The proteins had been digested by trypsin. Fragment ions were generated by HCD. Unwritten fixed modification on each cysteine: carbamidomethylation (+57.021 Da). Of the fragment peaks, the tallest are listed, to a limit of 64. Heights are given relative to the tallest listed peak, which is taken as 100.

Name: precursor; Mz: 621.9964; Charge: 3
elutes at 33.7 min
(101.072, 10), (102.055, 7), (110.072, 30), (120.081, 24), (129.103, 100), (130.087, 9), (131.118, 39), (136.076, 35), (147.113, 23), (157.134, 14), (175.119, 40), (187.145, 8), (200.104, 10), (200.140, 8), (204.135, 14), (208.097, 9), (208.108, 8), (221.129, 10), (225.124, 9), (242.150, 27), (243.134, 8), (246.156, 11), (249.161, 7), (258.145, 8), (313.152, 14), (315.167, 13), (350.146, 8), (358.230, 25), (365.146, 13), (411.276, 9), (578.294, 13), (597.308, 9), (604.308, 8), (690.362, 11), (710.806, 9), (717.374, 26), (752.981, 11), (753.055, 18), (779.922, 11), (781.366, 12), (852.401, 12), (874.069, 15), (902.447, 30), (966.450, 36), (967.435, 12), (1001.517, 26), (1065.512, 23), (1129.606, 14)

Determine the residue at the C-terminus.
R, arginine.

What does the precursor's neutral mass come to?
From (m/z − 1.00728) × 3 we get 1862.967 Da.

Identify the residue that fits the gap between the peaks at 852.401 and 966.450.
The gap is 114.049, which matches asparagine (N), residue mass 114.043.

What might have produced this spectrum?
{"LQGSVSVKVNAGPM[Oxidation]AYAR": 0.99}

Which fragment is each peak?
175.119 y1
246.156 y2
781.366 y7
852.401 y8
966.450 y9
1065.512 y10
597.308 y11(2+)
690.362 y13(2+)
242.150 b2
902.447 y9-CH4SO
1001.517 y10-CH4SO
1129.606 y11-CH4SO
225.124 b2-NH3
101.072 imm. Q
136.076 imm. Y

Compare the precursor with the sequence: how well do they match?
m/z (calc) = 621.9964; error = +0.1 ppm.

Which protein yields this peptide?
Dedicator of cytokinesis protein 10 (DOCK10, Q96BY6, Homo sapiens), residues 2061 to 2078; the same sequence is also encoded elsewhere (other genes: 1).

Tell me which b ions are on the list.
b2.